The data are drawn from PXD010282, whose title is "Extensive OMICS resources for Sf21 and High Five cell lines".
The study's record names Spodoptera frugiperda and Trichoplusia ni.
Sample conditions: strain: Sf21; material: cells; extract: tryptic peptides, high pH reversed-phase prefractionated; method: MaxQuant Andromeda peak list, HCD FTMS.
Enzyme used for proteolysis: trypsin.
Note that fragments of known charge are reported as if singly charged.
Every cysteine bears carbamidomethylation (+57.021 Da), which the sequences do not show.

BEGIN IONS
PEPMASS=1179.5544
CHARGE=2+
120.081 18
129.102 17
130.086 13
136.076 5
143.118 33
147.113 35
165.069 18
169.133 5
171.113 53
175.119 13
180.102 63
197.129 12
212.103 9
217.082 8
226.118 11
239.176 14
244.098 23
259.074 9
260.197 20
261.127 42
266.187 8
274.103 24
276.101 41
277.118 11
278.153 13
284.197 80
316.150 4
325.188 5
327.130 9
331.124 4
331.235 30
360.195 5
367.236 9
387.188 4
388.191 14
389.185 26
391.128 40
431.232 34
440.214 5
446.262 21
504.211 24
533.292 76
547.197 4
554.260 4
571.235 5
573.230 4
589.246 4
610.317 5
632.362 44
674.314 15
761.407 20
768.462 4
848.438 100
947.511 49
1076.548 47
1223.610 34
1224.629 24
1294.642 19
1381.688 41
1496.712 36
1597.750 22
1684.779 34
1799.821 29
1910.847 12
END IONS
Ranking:
- AVLM(ox)QDSTDSAFEVSEVSDALK (very high)
Elemental formula: C99H160N24O40S | Calculated monoisotopic mass: 2357.0944 Da | Precursor mass error: -0.1 ppm | Explained intensity: 81% | Bond coverage: 20 of 21 | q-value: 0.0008 | Residues the ladder does not order: A1-V2
Marked peaks:
147.113 y1
260.197 y2
331.235 y3
446.262 y4
533.292 y5
632.362 y6
761.407 y7
848.438 y8
947.511 y9
1076.548 y10
1223.610 y11
1294.642 y12
1381.688 y13
1496.712 y14
1597.750 y15
1684.779 y16
1799.821 y17
171.113 b2
284.197 b3
431.232 b4
674.314 b6
129.102 y1-H2O
130.086 y1-NH3
1910.847 y18-NH3
266.187 b3-H2O
367.236 b4-CH4SO
610.317 b6-CH4SO
143.118 a2
217.082 TD internal
261.127 LM(ox) internal
274.103 DSA internal
276.101 M(ox)Q internal
277.118 FE internal
316.150 EVS internal
331.124 QDS internal
360.195 VLM(ox) internal
387.188 SDAL internal
389.185 LM(ox)Q internal
391.128 M(ox)QD internal
504.211 LM(ox)QD internal
120.081 Imm-F